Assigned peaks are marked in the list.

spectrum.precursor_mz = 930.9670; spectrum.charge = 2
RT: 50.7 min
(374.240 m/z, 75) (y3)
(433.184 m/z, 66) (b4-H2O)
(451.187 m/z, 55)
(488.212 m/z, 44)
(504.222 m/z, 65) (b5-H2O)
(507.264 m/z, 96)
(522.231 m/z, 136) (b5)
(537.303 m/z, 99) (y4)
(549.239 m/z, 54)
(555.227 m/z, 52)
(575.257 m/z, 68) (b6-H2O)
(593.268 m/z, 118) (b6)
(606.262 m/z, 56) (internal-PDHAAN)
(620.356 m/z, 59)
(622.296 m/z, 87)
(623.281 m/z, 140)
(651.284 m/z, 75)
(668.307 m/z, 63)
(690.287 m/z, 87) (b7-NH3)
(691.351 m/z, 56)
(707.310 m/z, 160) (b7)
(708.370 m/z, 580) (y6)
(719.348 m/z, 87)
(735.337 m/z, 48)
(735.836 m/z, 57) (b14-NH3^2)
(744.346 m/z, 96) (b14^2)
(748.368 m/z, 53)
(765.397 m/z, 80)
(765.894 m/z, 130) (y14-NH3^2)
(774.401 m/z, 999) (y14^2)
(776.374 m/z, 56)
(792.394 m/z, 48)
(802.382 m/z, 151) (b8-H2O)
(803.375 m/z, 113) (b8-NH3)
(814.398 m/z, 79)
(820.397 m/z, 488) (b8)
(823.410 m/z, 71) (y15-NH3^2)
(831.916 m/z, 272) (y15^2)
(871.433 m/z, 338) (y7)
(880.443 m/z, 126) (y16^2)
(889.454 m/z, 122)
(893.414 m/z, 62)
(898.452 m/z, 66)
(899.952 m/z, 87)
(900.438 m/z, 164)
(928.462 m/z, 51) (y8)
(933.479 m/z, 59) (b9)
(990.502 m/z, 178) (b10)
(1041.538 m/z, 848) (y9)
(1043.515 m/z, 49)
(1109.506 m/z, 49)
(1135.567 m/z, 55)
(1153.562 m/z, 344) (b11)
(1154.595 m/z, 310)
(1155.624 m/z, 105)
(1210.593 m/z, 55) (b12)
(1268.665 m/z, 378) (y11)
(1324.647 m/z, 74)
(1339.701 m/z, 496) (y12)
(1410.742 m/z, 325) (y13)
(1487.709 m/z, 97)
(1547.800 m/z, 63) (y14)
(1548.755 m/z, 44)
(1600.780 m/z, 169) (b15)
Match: TPDHAANIIGYGNYINK
Reliability: firm
Competing matches: n/a
Elemental formula: C83H125N23O26
Monoisotopic mass: 1859.9166 Da
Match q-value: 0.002
Source protein: Serine-repeat antigen protein 6 (SERA6, Q9TY96)
Protein positions: 807-823
Observed mass: 1859.919 Da
Order taken from the database: N16-K17

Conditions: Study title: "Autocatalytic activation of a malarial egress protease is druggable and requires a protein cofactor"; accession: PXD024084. Biological source: Plasmodium falciparum 3D7. Experimental condition: material: schizonts (in human erythrocytes); extract: anti-HA immunoprecipitate, SDS-PAGE gel band; fraction: gel band I. The peptides come from proteins digested with trypsin. Which instrument and fragmentation? Orbitrap Fusion Lumos and CID.